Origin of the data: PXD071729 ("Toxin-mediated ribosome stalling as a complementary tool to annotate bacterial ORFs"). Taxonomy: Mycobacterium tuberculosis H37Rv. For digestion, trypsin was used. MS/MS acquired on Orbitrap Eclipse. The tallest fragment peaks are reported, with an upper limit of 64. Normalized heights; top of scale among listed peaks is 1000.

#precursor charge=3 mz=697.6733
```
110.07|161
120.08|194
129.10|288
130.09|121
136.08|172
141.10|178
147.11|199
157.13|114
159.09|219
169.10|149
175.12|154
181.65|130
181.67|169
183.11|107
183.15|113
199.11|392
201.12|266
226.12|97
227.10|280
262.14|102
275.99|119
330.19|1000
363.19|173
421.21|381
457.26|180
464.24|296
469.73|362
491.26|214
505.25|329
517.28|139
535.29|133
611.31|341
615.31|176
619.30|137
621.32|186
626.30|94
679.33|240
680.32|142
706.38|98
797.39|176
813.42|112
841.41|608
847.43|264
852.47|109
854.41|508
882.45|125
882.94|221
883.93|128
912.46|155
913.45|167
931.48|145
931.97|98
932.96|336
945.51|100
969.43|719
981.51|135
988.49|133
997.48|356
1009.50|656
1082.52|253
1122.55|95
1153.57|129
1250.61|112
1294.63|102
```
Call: PEVTREEPAIDGWFTTDK
Probability correct: 0.99
Modified residues: none
Elemental formula: C93H139N23O32
Mass error: +1.2 ppm
Taxon: Mycobacterium tuberculosis
Precursor neutral mass: 2089.998 Da
Residues the ladder does not order: V3-E7
Peak identities: 120.08 (immonium F), 129.10 (y1-18), 130.09 (y1-17), 141.10 (int. PA-28), 147.11 (y1), 159.09 (immonium W), 169.10 (int. PA), 183.11 (int. VT-18), 199.11 (a2), 201.12 (int. VT), 227.10 (b2), 262.14 (y2), 363.19 (y3), 421.21 (b7^2), 464.24 (y4), 469.73 (b8^2), 505.25 (b9^2), 611.31 (y5), 619.30 (b11^2), 797.39 (y6), 813.42 (a7), 841.41 (b7), 854.41 (y7), 932.96 (y16^2), 969.43 (y8), 981.51 (a9), 997.48 (y17^2), 1009.50 (b9), 1082.52 (y9), 1250.61 (y11), 1294.63 (b12)